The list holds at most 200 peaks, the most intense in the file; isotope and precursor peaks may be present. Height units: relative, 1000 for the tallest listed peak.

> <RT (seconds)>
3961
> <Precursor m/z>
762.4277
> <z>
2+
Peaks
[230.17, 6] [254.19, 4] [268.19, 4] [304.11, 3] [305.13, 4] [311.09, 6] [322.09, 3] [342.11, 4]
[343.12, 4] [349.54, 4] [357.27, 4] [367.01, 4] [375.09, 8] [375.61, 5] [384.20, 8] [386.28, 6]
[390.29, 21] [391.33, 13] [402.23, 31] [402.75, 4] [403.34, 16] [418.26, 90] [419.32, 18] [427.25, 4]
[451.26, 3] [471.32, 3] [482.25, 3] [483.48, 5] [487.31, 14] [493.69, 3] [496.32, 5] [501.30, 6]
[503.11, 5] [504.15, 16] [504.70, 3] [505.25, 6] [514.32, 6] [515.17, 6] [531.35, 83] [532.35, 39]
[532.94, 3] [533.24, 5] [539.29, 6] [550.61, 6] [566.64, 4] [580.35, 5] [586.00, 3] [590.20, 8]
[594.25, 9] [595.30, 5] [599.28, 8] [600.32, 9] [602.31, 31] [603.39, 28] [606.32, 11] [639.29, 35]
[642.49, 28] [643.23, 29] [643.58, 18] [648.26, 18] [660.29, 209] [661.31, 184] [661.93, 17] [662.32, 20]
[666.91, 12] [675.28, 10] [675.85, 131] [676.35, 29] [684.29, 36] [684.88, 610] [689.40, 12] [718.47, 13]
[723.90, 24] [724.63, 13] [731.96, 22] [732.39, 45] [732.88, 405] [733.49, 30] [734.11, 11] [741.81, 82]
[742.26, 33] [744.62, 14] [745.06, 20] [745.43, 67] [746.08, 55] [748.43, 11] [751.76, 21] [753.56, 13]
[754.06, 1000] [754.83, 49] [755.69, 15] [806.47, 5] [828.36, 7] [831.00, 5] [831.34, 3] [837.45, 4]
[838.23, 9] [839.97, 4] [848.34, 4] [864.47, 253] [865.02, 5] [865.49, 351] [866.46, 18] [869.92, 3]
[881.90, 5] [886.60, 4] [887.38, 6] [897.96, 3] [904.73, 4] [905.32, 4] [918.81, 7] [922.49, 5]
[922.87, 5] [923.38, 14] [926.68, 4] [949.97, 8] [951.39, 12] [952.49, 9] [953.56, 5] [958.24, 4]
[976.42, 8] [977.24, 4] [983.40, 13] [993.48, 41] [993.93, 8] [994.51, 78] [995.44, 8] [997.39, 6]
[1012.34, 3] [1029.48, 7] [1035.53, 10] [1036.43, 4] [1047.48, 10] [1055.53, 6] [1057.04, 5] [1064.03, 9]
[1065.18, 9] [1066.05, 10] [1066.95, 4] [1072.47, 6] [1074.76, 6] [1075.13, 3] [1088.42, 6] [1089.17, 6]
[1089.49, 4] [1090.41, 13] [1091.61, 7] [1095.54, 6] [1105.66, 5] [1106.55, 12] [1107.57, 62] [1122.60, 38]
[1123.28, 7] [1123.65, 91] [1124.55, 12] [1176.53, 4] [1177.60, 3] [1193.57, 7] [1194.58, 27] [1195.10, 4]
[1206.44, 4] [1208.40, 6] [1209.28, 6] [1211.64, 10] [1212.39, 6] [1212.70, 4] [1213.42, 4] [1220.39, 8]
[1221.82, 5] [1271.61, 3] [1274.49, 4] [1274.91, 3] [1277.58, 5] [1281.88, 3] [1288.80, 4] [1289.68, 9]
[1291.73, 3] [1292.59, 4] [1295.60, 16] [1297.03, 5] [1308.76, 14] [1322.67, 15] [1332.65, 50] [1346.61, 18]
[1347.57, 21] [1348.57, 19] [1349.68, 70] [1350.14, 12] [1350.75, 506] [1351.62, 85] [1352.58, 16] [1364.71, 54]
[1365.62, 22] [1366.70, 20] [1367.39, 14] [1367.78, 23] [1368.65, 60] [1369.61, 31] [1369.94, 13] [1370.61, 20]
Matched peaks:
390.29,a1
402.23,y3
418.26,b1
419.32,b1 13C
531.35,b2 or y4
602.31,b3
643.23,y5-NH3
660.29,y5
675.85,b9^2
732.39,b4-NH3
864.47,b5
1122.60,b7
1332.65,b9-NH3
1349.68,b9
Proposed peptides:
1. (tmtpro)-IIAFDEEARR [very strong, 99%]
Modifications: a TMTpro tag on the N-terminus
Monoisotopic mass: 1522.8428 Da
Precursor error: -1.3 ppm
Residues the ladder does not order: I2-A3, F4-D5, A8-R9

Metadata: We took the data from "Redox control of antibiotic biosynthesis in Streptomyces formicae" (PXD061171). The sample is from Streptomyces formicae. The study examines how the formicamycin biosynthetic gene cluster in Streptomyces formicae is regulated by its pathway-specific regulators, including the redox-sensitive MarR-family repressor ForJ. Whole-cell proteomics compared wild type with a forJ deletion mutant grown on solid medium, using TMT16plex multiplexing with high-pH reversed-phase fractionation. Protein digestion was performed with trypsin. Precursors were fragmented using CID; instrument: Orbitrap Eclipse. Expect fragment mass errors of up to 0.5 m/z.